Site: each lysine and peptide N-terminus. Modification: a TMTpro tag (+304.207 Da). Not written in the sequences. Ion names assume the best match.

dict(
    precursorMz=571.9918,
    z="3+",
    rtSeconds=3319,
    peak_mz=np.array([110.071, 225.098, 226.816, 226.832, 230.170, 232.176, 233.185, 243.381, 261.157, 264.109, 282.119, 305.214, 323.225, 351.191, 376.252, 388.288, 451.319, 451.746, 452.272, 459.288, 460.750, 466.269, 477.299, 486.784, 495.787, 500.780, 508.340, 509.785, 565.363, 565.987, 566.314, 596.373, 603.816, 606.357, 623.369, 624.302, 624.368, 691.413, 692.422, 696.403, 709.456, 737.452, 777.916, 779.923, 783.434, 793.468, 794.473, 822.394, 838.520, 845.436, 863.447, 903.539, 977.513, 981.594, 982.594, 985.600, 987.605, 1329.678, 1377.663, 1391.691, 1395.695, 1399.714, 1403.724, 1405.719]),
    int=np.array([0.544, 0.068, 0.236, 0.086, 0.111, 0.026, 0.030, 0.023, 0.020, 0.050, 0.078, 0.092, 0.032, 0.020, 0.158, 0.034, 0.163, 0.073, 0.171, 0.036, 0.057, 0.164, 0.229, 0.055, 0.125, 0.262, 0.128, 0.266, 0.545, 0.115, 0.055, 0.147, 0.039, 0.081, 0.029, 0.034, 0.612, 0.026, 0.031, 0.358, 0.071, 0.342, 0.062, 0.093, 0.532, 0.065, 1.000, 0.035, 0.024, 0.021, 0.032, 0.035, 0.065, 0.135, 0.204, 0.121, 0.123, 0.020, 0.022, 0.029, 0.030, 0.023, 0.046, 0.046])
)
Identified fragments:
- y1, 451.319
- y2, 508.340
- y3, 565.363
- y4, 696.403
- y5, 783.434
- y6++, 460.750
- y7, 977.513
- b1, 376.252
- b2, 477.299
- b3, 624.368
- b4, 737.452
- b5, 794.473
- b6++, 466.269
- b7++, 509.785
- b9++, 603.816
- y6-H2O++, 451.746
- b2-H2O, 459.288
- b3-H2O, 606.357
- b7-H2O++, 500.780
- a3, 596.373
- a4, 709.456
- precursor-H2O+++, 565.987
- precursor-NH3+++, 566.314
- HS internal, 225.098
- GHS-H2O internal, 264.109
- GHS internal, 282.119
- imm(H), 110.071
- cleaved tag, 305.214
Candidates, best first:
  ATFIGHSMGGK	confident, 99%
Mods: only the fixed ones
Formula: C64[13C]14H126N16[15N]4O20S
Error: +0.4 ppm
Matched intensity: 74%
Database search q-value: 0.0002

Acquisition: Proteolytic enzyme: trypsin. Acquired on Orbitrap Fusion Lumos.